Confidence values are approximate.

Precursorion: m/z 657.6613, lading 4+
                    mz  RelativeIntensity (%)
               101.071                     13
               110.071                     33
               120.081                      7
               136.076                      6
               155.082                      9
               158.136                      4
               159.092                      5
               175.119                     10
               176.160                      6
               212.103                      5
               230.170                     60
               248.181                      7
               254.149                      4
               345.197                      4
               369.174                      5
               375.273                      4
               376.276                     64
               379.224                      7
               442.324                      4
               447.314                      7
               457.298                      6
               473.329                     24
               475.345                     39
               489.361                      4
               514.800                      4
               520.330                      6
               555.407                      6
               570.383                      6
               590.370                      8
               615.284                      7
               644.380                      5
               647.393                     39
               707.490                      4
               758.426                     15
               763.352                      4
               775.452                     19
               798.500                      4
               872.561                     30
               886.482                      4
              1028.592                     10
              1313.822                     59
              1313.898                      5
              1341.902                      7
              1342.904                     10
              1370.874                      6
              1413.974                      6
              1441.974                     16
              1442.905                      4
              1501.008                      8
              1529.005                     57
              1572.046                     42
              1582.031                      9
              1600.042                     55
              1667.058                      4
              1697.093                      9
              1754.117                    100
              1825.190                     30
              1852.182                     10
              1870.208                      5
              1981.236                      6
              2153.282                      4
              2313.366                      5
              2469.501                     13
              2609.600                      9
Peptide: [TMT6plex]-LK[TMT6plex]GDIK[TMT6plex]VSAPGVQGDVK[TMT6plex] - 99%
Theoretical neutral mass: 2626.6193 Da
Bonds covered: 12 of 16
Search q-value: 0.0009
Protein match: Neuroblast differentiation-associated protein AHNAK (AHNAK, Q09666)
Protein positions: 514-530
Measured neutral mass: 2626.616 Da
Assigned peaks:
101.071	imm(Q)
155.082	internal PG
230.170	whole tag
254.149	internal PGV
376.276	y(1)
379.224	y(5)-H2O²⁺
475.345	y(2)
514.800	y(8)²⁺
590.370	y(3)
647.393	y(4)
758.426	y(5)-NH3
775.452	y(5)
872.561	b(4)
1028.592	y(8)
1342.904	b(6)
1413.974	a(7)
1441.974	b(7)
1501.008	a(8)
1529.005	b(8)
1572.046	a(9)
1582.031	b(9)-H2O
1600.042	b(9)
1697.093	b(10)
1754.117	b(11)
1981.236	b(13)
2153.282	b(15)

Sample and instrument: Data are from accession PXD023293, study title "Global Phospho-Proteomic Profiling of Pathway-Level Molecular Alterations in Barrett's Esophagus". Species: Homo sapiens. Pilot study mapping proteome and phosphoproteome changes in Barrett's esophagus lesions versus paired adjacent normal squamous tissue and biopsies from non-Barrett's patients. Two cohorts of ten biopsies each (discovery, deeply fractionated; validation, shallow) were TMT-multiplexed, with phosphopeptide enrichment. Digestion enzyme: trypsin. Instrument = Q Exactive HF-X. Where isotope peaks gave a fragment's charge, it was converted to its singly charged m/z.